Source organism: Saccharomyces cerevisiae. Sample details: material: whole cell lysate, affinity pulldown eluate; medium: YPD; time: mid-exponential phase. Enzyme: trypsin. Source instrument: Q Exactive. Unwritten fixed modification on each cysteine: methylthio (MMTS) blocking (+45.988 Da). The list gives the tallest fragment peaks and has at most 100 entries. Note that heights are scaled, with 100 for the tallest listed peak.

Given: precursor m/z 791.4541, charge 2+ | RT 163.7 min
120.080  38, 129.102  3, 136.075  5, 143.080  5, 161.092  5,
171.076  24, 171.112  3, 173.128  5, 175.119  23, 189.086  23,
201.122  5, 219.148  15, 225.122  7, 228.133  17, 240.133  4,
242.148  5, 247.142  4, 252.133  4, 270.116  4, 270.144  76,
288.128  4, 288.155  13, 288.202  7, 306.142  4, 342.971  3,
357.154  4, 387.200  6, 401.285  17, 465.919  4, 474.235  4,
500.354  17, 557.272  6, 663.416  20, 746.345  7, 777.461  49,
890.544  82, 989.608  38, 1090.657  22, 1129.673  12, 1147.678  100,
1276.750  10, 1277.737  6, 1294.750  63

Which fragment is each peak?
| m/z | ion |
|---|---|
| 120.080 | F immonium |
| 136.075 | Y immonium |
| 161.092 | a2 |
| 171.076 | b2-H2O |
| 173.128 | int(TV-CO) |
| 175.119 | y1 |
| 189.086 | b2 |
| 201.122 | int(TV) |
| 219.148 | int(VF-CO) |
| 228.133 | int(LN) |
| 247.142 | int(VF) |
| 270.144 | b3-H2O |
| 288.155 | b3 |
| 288.202 | y2 |
| 306.142 | int(FGT) |
| 401.285 | y3 |
| 474.235 | b5-H2O |
| 500.354 | y4 |
| 663.416 | y5 |
| 777.461 | y6 |
| 890.544 | y7 |
| 989.608 | y8 |
| 1090.657 | y9 |
| 1129.673 | y10-H2O |
| 1147.678 | y10 |
| 1294.750 | y11 |

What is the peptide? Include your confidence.
STVFGTVLNYVILR
P(correct): 0.99
Runners-up: none found

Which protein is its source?
Lanosterol synthase ERG7 (ERG7, P38604), residues 151 to 164.

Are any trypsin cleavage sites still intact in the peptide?
Zero.

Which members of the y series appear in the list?
y1, y2, y3, y4, y5, y6, y7, y8, y9, y10 and y11.

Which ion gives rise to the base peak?
At m/z 1147.678 the ion is y10, which denotes the last 10 residues (GTVLNYVILR), charge 1+.